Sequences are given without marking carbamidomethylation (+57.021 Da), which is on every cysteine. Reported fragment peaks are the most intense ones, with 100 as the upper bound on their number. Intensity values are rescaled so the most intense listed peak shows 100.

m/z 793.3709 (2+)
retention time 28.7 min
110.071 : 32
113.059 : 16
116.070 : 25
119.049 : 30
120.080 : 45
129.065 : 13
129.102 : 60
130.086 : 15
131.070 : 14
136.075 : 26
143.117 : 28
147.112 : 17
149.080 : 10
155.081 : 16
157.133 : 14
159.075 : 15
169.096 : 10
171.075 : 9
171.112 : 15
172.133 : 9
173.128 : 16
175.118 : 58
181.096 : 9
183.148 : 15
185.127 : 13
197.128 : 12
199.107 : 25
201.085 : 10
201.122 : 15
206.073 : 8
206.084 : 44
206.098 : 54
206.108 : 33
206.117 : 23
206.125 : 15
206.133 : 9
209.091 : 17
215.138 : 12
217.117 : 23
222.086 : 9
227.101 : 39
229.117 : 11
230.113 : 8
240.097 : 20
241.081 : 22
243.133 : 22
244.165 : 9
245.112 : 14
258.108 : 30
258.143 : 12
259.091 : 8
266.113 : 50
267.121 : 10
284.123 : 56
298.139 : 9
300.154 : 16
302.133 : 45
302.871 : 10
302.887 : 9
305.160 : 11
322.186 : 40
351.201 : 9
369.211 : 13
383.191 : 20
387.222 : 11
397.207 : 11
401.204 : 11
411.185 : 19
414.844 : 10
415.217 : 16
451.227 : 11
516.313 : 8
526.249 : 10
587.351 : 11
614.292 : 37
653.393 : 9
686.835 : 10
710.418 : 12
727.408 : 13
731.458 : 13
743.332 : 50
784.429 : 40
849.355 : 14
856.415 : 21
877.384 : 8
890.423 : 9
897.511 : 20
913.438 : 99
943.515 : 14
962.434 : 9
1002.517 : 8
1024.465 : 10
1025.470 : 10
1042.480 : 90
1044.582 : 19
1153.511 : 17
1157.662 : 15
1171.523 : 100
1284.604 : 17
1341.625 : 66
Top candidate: (ac)-TTGLEEGIEYEFR
Probability: 85%
Lower-ranked matches: another sequence or form (15%)
Mods: acetylation on the N-terminus
Calculated mass: 1584.7308 Da
Error: -2.2 ppm
Explained intensity: 51%
Bonds covered: 11 of 12
Protein match: Titin (Ttn, A2ASS6)
Neutral mass: 1584.727 Da
Order not fixed by the main ion series: T1-T2
Interpreted peaks:
116.070,a1
120.080,F immonium
136.075,Y immonium
143.117,int(GL-CO)
159.075,int(TG)
171.112,int(GL)
175.118,y1
215.138,int(LE-CO)
217.117,a2
227.101,b2-H2O
241.081,int(EE-H2O)
243.133,int(LE)
245.112,b2
259.091,int(EE)
284.123,b3-H2O
300.154,int(GLE)
302.133,b3
305.160,y2-NH3
322.186,y2
387.222,a4
397.207,b4-H2O
401.204,int(TGLE)
415.217,b4
451.227,y3
526.249,b5-H2O
614.292,y4
743.332,y5
856.415,y6
913.438,y7
1024.465,y8-H2O
1025.470,y8-H2O iso1
1042.480,y8
1153.511,y9-H2O
1171.523,y9
1284.604,y10
1341.625,y11

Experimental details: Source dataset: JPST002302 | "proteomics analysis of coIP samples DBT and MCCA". Sample origin: Mus musculus. Experimental condition: genotype: wild type; treatment: anti-MCCA antibody pull-down. The peptides come from proteins digested with trypsin. Fragmentation: HCD; instrument: Q Exactive.